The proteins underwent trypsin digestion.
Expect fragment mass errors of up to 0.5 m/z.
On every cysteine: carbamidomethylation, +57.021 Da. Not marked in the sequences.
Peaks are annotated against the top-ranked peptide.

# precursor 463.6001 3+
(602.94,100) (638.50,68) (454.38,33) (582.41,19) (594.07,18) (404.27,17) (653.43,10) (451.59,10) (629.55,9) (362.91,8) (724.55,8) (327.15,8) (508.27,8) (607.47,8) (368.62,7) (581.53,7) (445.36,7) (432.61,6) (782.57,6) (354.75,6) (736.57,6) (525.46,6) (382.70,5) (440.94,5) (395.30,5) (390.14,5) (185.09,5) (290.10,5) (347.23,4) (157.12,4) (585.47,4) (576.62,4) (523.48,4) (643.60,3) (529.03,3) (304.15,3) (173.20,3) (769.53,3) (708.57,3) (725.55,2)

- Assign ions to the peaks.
  525.46 is y(4); 582.41 is y(5) +G; 653.43 is y(6) +A; 782.57 is y(7) +E; 607.47 is b(5); 736.57 is b(6) +E; 404.27 is b(7)^2 +A

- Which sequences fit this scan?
  VR(+10.01)EIVEAGLQEK(+8.01) - 99%

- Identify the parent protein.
  Ribonuclease J 2 (rnj2, Q99UJ7), residues 510 to 521.

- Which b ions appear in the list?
  b5, b6 and b7.

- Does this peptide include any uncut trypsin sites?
  No, none.